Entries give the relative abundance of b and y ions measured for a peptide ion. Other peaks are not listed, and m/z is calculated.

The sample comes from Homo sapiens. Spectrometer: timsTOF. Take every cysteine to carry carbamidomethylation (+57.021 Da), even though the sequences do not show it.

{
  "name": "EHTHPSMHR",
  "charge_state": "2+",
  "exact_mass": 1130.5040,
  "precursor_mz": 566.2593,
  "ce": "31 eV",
  "masses": [627.303,267.109,764.362,368.156,505.215,443.218,865.410],
  "heights": [999,793,721,700,556,391,278],
  "label": ["y5+","b2+","y6+","b3+","b4+","y3+","y7+"]
}

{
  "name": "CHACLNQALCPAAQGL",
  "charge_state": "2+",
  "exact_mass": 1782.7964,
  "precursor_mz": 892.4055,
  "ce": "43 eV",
  "masses": [529.165,1228.502,556.309,716.340,388.219,1142.562,756.292,829.424,317.182,642.249,884.350,955.387,1068.471],
  "heights": [999,957,837,633,612,605,584,429,408,380,380,380,366],
  "label": ["b4+","b10+","y6+","y7+","y4+","y11+","b6+","y8+","y3+","b5+","b7+","b8+","b9+"]
}

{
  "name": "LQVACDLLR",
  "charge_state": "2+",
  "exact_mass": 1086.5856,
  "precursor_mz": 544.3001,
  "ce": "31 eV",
  "masses": [747.382,974.509,341.218,846.450,676.345,401.287,516.314],
  "heights": [999,762,533,518,392,348,237],
  "label": ["y6+","y8+","b3+","y7+","y5+","y3+","y4+"]
}

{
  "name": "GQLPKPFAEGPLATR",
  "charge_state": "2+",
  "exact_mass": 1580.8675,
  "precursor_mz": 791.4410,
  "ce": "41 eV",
  "masses": [614.362,968.520,1058.563,743.405,961.510,557.341,1283.711,814.442],
  "heights": [999,870,870,811,705,658,576,247],
  "label": ["y6+","b9+","y10+","y7+","y9+","y5+","y12+","y8+"]
}

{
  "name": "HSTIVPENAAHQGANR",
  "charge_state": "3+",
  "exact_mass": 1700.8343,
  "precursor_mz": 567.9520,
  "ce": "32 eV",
  "masses": [688.855,538.298,764.369,439.230,632.313,938.455,377.191,682.338,326.146,753.375,545.279,1164.550,824.412,671.829],
  "heights": [999,577,495,470,369,344,340,306,281,189,141,141,97,44],
  "label": ["y13++","b5+","b15++","b4+","y12++","y9+","y7++","y6+","b3+","y7+","y5+","y11+","y8+","b13++"]
}

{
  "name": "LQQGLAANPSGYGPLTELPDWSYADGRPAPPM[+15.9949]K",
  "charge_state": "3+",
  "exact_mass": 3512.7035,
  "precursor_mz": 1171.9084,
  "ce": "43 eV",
  "masses": [540.314,852.396,796.431,611.351,682.388,1218.594,1359.647],
  "heights": [999,905,893,811,799,787,540],
  "label": ["b5+","y15++","b8+","b6+","b7+","y11+","y25++"]
}